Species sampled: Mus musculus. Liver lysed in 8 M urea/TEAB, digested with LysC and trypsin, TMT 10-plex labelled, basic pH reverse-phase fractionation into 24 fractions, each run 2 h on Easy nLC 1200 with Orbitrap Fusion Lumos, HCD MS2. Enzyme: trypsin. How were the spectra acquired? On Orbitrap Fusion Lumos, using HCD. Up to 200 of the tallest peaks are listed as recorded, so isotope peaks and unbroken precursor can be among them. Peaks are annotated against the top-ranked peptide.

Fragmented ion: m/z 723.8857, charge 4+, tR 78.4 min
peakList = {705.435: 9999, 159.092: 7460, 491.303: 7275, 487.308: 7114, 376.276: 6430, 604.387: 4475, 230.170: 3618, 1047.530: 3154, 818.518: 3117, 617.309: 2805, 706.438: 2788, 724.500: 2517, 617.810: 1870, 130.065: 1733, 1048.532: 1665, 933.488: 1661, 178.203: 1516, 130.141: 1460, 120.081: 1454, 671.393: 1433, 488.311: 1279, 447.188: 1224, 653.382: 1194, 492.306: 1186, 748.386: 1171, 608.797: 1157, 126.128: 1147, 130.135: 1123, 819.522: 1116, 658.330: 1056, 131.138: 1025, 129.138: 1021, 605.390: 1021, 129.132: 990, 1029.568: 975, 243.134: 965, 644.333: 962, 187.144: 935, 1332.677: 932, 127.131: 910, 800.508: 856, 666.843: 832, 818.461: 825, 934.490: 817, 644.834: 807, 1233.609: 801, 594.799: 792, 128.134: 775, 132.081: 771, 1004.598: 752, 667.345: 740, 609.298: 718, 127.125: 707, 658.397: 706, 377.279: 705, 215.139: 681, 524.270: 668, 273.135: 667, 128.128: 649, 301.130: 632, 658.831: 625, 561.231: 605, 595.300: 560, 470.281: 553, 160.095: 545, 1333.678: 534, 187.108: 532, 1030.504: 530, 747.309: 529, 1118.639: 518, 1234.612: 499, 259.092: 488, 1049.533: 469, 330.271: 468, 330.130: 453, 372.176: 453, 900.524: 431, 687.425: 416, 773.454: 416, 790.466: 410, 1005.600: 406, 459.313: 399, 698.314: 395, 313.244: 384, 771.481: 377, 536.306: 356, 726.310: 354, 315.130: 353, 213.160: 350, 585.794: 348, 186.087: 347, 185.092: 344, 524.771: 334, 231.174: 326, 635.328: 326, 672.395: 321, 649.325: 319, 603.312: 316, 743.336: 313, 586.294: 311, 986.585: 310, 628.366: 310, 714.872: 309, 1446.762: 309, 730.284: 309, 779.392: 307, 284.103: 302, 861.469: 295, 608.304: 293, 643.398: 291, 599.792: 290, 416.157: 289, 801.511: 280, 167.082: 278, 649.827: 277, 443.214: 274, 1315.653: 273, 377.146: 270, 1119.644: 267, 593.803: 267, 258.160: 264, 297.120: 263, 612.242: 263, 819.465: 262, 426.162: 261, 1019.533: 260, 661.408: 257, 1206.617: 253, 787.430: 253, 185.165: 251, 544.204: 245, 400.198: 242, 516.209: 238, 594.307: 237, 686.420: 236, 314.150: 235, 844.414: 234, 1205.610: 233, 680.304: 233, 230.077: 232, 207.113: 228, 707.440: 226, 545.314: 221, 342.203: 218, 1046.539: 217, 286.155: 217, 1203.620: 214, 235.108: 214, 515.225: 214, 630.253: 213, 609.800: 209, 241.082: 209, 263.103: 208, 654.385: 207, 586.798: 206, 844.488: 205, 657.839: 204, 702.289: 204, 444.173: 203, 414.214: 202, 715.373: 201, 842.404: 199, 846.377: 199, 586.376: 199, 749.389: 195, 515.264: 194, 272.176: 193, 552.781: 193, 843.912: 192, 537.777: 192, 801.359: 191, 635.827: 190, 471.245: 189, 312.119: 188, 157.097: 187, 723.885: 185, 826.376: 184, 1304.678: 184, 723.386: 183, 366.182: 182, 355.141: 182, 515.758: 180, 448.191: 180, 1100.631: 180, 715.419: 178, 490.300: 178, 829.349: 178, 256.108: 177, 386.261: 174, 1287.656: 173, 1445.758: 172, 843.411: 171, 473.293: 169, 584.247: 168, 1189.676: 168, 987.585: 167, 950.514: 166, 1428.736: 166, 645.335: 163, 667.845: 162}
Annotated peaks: 376.276 y1 | 491.303 y2 | 604.387 y3 | 705.435 y4 | 818.518 y5 | 1004.598 y6 | 1118.639 y7 | 1189.676 y8 | 1203.620 y18^2 | 487.308 b2 | 671.393 b4 | 818.461 b5 | 933.488 b6 | 1047.530 b7 | 524.270 b7^2 | 1233.609 b8 | 617.309 b8^2 | 1332.677 b9 | 666.843 b9^2 | 1445.758 b10 | 473.293 y2-H2O | 586.376 y3-H2O | 687.425 y4-H2O | 800.508 y5-H2O | 986.585 y6-H2O | 1100.631 y7-H2O | 470.281 b2-NH3 | 653.382 b4-H2O | 1030.504 b7-NH3 | 515.264 b7-H2O^2 | 515.758 b7-NH3^2 | 608.304 b8-H2O^2 | 608.797 b8-NH3^2 | 1315.653 b9-NH3 | 657.839 b9-H2O^2 | 658.330 b9-NH3^2 | 1428.736 b10-NH3 | 714.872 b10-NH3^2 | 779.392 b11-NH3^2 | 330.271 a1 | 459.313 a2 | 643.398 a4 | 790.466 a5 | 1019.533 a7 | 1205.610 a8 | 1304.678 a9 | 723.885 precursor^4 | 1446.762 precursor^2 | 157.097 int. PS-CO | 167.082 int. PS-H2O | 185.092 int. PS | 185.165 int. VI-CO | 186.087 int. AN | 187.144 int. LT-CO | 207.113 int. SF-CO | 213.160 int. VI | 215.139 int. LT | 230.077 int. DN | 235.108 int. SF | 241.082 int. EE-H2O | 243.134 int. IE | 258.160 int. WV-CO | 259.092 int. EE | 263.103 int. FD | 273.135 int. NW-CO | 286.155 int. WV | 297.120 int. EAN-H2O | 301.130 int. NW | 312.119 int. EEA-H2O | 315.130 int. EAN | 330.130 int. EEA | 342.203 int. VIE | 372.176 int. IEE | 377.146 int. FDN | 400.198 int. NWV | 414.214 int. NWL | 416.157 int. DNW | 443.214 int. IEEA | 444.173 int. EEAN | 447.188 int. PSFD | 471.245 int. VIEE | 515.225 int. DNWV | 561.231 int. PSFDN | 747.309 int. PSFDNW | 120.081 immonium F | 159.092 immonium W | 230.170 intact tag | 126.128 reporter ion | 127.125 reporter ion | 127.131 reporter ion | 128.128 reporter ion | 128.134 reporter ion | 129.132 reporter ion | 129.138 reporter ion | 130.135 reporter ion | 130.141 reporter ion | 131.138 reporter ion | 160.095 immonium W M+1 | 231.174 intact tag M+1 | 377.279 y1 M+1 | 448.191 int. PSFD M+1 | 488.311 b2 M+1 | 492.306 y2 M+1 | 524.771 b7^2 M+1 | 605.390 y3 M+1 | 609.298 b8-NH3^2 M+1 | 609.800 b8-NH3^2 M+2 | 617.810 b8^2 M+1 | 654.385 b4-H2O M+1 | 658.831 b9-NH3^2 M+1 | 667.345 b9^2 M+1 | 667.845 b9^2 M+2 | 672.395 b4 M+1 | 706.438 y4 M+1 | 707.440 y4 M+2 | 715.373 b10-NH3^2 M+1 | 801.511 y5-H2O M+1 | 819.465 b5 M+1 | 819.522 y5 M+1 | 934.490 b6 M+1 | 987.585 y6-H2O M+1 | 1005.600 y6 M+1 | 1048.532 b7 M+1 | 1049.533 b7 M+2 | 1119.644 y7 M+1 | 1206.617 a8 M+1 | 1234.612 b8 M+1 | 1333.678 b9 M+1
Plausible peptides:
1. K[+229.1629]EPSFDNWVIEEANWLTLDK[+229.1629], probability 90%
2. [+229.1629]-KEPSFDNWVIEEANWLTLDK[+229.1629], probability 10%
These differ only in where the modification sits.
PTMs: a TMT 6/10/11-plex tag on K1 and a TMT 6/10/11-plex tag on K20 | Calculated mass: 2891.5111 Da | Explained intensity: 81% | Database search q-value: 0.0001 | Observed mass: 2891.514 Da